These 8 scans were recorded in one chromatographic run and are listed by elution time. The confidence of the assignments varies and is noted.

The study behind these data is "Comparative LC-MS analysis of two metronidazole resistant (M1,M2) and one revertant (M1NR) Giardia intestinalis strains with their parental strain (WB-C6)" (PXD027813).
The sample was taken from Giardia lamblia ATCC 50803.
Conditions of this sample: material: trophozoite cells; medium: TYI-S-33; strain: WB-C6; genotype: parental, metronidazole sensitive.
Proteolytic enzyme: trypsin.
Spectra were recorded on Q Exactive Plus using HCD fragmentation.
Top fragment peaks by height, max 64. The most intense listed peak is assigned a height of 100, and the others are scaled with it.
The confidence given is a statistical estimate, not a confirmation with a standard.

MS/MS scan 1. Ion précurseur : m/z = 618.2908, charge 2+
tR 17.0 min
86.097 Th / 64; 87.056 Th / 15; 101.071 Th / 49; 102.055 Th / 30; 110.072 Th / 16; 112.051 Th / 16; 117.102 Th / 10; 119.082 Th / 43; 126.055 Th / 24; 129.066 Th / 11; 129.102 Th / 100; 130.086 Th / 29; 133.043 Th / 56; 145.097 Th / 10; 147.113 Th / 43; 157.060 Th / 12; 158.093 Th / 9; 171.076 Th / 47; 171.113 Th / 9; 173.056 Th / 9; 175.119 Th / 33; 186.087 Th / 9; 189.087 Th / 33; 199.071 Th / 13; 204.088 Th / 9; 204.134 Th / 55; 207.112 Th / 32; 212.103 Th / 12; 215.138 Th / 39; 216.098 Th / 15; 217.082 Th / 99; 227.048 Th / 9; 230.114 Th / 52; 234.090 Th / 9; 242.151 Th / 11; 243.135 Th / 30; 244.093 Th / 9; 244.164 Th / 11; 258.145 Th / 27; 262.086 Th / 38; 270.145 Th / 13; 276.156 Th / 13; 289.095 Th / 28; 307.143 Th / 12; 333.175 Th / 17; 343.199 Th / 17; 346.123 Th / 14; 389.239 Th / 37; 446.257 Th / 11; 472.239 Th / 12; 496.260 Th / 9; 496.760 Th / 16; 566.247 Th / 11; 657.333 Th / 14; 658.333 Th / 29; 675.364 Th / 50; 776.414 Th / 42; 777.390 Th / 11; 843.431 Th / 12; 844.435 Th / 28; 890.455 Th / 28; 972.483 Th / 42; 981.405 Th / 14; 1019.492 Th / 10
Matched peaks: 147.113: y1+, 333.175: y2+, 446.257: y3+, 675.364: y5+, 776.414: y6+, 890.455: y7+, 1019.492: y8+, 217.082: b2+, 346.123: b3+, 129.102: y1-H2O+, 130.086: y1-NH3+, 658.333: y5-NH3+, 199.071: b2-H2O+, 189.087: a2+, 343.199: internal-TQI, 86.097: imm(L/I), 87.056: imm(N), 101.071: imm(Q), 102.055: imm(E)
Sequence: TDENTTQIE[Carbamidomethyl]K (25%); or something else (75%)

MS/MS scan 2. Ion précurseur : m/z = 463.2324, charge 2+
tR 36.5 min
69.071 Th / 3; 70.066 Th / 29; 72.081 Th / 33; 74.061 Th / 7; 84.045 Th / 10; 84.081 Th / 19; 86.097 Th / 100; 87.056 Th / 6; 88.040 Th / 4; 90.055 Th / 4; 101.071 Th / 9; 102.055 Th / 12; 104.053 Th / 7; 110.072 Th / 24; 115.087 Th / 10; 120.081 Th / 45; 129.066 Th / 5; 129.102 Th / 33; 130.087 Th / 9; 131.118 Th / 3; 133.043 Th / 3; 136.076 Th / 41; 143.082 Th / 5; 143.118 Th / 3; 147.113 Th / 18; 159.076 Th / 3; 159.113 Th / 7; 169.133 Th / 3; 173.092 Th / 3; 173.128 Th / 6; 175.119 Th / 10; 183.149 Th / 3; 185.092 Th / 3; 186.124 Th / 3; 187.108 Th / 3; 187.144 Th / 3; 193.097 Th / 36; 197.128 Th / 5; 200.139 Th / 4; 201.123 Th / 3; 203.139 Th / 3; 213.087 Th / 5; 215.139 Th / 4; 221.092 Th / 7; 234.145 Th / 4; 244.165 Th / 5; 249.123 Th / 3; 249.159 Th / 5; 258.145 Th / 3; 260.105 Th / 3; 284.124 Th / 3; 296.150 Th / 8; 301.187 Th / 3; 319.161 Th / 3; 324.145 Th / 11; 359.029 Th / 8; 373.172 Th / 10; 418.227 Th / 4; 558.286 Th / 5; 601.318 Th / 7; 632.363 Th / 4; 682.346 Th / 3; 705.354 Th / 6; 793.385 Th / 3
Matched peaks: nothing assigned
Sequence: no reliable match

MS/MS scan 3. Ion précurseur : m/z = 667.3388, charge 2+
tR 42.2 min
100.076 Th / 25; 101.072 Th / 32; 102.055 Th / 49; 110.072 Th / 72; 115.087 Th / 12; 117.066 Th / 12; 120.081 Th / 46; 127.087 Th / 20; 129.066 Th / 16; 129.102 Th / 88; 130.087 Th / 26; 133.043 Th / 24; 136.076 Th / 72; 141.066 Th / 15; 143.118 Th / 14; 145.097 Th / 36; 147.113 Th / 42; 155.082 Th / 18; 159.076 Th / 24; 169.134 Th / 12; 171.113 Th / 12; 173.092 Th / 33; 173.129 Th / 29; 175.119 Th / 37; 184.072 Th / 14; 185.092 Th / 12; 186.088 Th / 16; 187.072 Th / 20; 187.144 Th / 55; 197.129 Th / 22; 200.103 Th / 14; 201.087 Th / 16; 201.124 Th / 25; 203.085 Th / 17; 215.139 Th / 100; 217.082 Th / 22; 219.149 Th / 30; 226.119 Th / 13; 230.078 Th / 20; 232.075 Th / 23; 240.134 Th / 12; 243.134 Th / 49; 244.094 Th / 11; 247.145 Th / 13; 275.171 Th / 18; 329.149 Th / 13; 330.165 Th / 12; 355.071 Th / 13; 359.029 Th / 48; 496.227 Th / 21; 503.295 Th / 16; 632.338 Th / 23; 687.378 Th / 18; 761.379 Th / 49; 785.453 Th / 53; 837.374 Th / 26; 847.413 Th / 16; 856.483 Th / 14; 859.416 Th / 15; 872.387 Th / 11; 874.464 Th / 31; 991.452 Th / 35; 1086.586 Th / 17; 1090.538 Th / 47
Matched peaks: 175.119: y1+, 503.295: y4+, 632.338: y5+, 761.379: y6+, 874.464: y7+, 1090.538: y9+, 243.134: b2+, 330.165: b3+, 215.139: a2+, 101.072: imm(Q), 102.055: imm(E)
Sequence: LESEIEETQVR via the M+1 peak (99%)

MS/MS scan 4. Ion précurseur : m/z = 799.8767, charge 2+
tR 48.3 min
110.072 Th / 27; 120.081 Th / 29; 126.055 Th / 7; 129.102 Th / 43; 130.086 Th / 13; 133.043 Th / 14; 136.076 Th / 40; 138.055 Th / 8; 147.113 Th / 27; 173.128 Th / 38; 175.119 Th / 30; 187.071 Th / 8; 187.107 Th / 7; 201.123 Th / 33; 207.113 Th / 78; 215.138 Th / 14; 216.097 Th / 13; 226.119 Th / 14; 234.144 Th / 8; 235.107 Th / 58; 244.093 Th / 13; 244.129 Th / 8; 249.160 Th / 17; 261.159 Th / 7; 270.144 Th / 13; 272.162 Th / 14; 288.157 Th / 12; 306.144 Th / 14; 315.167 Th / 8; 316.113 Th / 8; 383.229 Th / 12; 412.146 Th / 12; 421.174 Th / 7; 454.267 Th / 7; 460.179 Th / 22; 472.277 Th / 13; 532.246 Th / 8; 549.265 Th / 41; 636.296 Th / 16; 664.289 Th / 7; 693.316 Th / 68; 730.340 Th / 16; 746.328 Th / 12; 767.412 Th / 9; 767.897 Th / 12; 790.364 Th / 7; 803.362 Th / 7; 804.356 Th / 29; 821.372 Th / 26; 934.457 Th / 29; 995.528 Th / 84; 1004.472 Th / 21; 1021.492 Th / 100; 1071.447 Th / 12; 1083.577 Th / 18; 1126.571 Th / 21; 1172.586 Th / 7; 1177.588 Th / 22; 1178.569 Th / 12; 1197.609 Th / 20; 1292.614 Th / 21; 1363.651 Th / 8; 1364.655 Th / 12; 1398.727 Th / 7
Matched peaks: 147.113: y1+, 234.144: y2+, 549.265: y5+, 636.296: y6+, 693.316: y7+, 821.372: y8+, 934.457: y9+, 1021.492: y10+, 1177.588: y12+, 1292.614: y13+, 1363.651: y14+, 235.107: b2+, 306.144: b3+, 421.174: b4+, 664.289: b7+, 129.102: y1-H2O+, 130.086: y1-NH3+, 532.246: y5-NH3+, 803.362: y8-H2O+, 804.356: y8-NH3+, 1004.472: y10-NH3+, 460.179: b5-H2O+, 207.113: a2+, 790.364: parent-H2O++, 173.128: internal-SL-CO, 187.071: internal-AD, 187.107: internal-VS, 201.123: internal-SL, 226.119: internal-GVS-H2O, 244.093: internal-ADG, 244.129: internal-GVS, 120.081: imm(F), 1364.655: y14+ isotope
Sequence: SFADGVSLQGSSNNSK via the M+1 peak (99%)

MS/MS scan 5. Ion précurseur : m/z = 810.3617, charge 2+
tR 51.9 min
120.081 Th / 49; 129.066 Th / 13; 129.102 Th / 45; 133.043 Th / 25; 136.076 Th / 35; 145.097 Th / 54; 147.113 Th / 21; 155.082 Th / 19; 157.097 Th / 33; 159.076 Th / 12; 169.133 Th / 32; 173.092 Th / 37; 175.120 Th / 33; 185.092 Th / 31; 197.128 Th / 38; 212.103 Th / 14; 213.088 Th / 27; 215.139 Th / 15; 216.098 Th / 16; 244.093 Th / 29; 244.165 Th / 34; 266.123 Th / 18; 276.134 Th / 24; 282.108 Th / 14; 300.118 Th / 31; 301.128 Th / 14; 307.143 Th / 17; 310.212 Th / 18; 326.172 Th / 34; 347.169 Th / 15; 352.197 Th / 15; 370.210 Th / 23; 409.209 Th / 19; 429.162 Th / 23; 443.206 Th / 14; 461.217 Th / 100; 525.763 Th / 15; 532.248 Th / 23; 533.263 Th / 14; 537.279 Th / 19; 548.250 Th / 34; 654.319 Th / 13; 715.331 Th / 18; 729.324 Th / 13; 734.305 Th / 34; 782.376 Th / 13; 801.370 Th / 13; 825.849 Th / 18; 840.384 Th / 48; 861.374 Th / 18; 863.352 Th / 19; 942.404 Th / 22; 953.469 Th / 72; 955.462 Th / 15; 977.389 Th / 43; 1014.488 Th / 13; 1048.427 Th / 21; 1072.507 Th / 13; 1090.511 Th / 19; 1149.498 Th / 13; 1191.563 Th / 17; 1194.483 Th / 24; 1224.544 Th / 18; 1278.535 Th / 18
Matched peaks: 370.210: y3+, 533.263: y4+, 1090.511: y9+, 1191.563: y10+, 185.092: b2+, 300.118: b3+, 429.162: b4+, 215.139: y2-H2O+, 352.197: y3-H2O+, 1072.507: y9-H2O+, 282.108: b3-H2O+, 157.097: a2+, 801.370: parent-H2O++, 136.076: imm(Y)
Sequence: SPDETSQENVYHTL (85%); or something else (15%)

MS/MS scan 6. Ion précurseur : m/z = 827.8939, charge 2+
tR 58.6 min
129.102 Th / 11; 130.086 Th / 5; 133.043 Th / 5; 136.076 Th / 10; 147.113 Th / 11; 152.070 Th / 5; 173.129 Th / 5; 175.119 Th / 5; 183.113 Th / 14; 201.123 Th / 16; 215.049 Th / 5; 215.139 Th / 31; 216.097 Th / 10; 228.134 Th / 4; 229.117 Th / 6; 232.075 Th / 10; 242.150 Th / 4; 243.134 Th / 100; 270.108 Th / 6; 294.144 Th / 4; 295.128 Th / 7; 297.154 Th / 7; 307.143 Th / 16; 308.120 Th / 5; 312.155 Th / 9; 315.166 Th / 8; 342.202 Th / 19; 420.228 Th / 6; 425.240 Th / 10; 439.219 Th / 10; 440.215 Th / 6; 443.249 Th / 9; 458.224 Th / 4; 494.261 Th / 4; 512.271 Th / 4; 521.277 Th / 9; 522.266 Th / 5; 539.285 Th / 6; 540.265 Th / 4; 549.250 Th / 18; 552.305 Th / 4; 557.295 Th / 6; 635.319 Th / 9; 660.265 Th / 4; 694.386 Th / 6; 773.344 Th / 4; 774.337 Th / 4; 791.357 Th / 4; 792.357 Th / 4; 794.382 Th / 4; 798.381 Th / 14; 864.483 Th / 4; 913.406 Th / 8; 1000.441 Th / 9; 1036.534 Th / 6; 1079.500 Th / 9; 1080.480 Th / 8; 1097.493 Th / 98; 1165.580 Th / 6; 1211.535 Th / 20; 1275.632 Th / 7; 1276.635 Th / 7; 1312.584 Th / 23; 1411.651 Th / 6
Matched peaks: 147.113: y1+, 307.143: y2+, 420.228: y3+, 521.277: y4+, 635.319: y5+, 798.381: y6+, 913.406: y7+, 1000.441: y8+, 1097.493: y9+, 549.250: y9++, 1211.535: y10+, 1312.584: y11+, 1411.651: y12+, 243.134: b2+, 342.202: b3+, 443.249: b4+, 557.295: b5+, 129.102: y1-H2O+, 130.086: y1-NH3+, 425.240: b4-H2O+, 539.285: b5-H2O+, 540.265: b5-NH3+, 215.139: a2+, 173.129: internal-VT-CO, 183.113: internal-VT-H2O, 201.123: internal-VT, 216.097: internal-TN, 229.117: internal-EV, 297.154: internal-VTN-H2O, 315.166: internal-VTN, 133.043: imm(C(cam)), 136.076: imm(Y)
Sequence: IEVTNPSDYNTLC[Carbamidomethyl]K via the M+1 peak (99%)

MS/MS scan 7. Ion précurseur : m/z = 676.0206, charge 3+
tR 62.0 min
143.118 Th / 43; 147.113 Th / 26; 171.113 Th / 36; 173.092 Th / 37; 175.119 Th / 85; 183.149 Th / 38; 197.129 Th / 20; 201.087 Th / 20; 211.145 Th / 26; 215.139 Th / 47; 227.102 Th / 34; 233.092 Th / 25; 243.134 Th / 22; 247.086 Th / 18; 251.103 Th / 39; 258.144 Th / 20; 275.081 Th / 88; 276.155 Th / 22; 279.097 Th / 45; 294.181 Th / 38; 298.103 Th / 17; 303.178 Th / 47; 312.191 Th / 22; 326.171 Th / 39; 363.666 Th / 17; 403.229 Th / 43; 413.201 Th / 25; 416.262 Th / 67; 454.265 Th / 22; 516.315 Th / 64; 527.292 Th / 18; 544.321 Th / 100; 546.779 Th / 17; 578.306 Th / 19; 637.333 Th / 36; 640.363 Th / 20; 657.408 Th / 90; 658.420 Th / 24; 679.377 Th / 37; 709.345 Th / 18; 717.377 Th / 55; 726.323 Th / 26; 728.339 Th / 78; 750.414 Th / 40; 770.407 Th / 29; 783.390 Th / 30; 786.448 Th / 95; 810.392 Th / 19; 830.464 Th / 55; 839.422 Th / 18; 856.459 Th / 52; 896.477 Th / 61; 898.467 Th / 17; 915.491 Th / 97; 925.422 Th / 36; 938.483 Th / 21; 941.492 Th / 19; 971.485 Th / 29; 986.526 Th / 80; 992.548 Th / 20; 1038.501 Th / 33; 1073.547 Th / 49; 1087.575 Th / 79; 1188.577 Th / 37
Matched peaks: 175.119: y1+, 303.178: y2+, 416.262: y3+, 544.321: y4+, 657.408: y5+, 786.448: y6+, 915.491: y7+, 986.526: y8+, 1087.575: y9+, 275.081: b2+, 728.339: b6+, 413.201: b7++, 938.483: b8+, 527.292: y4-NH3+, 898.467: y7-NH3+, 546.779: b10-H2O++, 247.086: a2+, 173.092: internal-TA, 183.149: internal-PL-CO, 197.129: internal-VP, 201.087: internal-AE, 211.145: internal-PL, 215.139: internal-LT, 227.102: internal-PE, 243.134: internal-EI, 294.181: internal-PLT-H2O, 312.191: internal-PLT, 326.171: internal-PEV, 454.265: internal-KPEV
Sequence: NC[Carbamidomethyl]KPEVPLTAEEIQLQR via the M+1 peak (99%)

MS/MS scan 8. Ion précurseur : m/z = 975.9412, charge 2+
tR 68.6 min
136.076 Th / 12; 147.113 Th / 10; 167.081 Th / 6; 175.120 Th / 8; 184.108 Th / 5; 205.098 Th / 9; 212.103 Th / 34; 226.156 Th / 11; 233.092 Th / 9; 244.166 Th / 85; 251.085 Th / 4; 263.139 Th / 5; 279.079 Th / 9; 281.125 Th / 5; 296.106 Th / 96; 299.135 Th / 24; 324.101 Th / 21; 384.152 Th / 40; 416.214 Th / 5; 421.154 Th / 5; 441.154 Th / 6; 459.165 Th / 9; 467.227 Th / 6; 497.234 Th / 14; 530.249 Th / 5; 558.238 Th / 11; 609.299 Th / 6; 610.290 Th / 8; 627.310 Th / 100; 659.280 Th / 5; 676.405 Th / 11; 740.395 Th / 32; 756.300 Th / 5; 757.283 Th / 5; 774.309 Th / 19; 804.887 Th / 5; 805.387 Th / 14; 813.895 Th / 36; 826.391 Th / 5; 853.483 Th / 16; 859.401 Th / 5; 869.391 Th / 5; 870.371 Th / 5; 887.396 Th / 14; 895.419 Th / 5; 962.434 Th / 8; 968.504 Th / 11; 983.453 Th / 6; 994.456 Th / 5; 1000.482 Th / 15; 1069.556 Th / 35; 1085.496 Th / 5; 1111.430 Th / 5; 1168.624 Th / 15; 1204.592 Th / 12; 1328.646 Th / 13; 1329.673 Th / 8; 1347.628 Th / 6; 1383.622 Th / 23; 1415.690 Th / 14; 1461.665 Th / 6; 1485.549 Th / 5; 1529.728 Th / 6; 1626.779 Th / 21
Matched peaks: 147.113: y1+, 244.166: y2+, 416.214: y4+, 627.310: y6+, 740.395: y7+, 853.483: y8+, 968.504: y9+, 1069.556: y10+, 1168.624: y11+, 1328.646: y12+, 1415.690: y13+, 1529.728: y14+, 1626.779: y15+, 813.895: y15++, 895.419: y16++, 324.101: b2+, 421.154: b3+, 226.156: y2-H2O+, 609.299: y6-H2O+, 804.887: y15-H2O++, 805.387: y15-NH3++, 296.106: a2+, 184.108: internal-PN-CO, 212.103: internal-PN, 281.125: internal-PNS-H2O, 299.135: internal-PNS, 384.152: internal-PNGD, 459.165: internal-PNSC[Carbamidomethyl], 558.238: internal-PNSC[Carbamidomethyl]V, 659.280: internal-PNSC[Carbamidomethyl]VT, 136.076: imm(Y)
Sequence: C[Carbamidomethyl]YPNSC[Carbamidomethyl]VTDILPNGDPK via the M+1 peak (99%)